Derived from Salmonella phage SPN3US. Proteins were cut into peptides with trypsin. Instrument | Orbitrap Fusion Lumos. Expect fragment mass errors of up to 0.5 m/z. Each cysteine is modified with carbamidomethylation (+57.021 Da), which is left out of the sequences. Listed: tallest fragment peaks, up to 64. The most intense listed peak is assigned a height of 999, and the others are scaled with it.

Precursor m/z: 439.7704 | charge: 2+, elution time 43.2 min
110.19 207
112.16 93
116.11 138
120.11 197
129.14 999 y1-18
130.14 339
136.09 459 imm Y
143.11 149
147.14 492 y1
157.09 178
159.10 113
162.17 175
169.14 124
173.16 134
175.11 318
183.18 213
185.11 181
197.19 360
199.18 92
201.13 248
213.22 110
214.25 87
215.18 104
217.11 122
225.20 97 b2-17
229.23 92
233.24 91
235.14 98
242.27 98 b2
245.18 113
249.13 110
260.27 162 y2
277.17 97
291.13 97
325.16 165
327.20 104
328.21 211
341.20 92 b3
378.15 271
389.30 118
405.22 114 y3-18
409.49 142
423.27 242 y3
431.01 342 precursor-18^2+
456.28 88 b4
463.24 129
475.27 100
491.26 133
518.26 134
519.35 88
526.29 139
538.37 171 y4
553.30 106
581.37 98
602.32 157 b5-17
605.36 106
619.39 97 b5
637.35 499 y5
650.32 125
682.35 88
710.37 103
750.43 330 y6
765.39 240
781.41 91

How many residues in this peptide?
Peptide length = 7 residues.

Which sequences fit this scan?
KIVDYLK
Probability: 0.99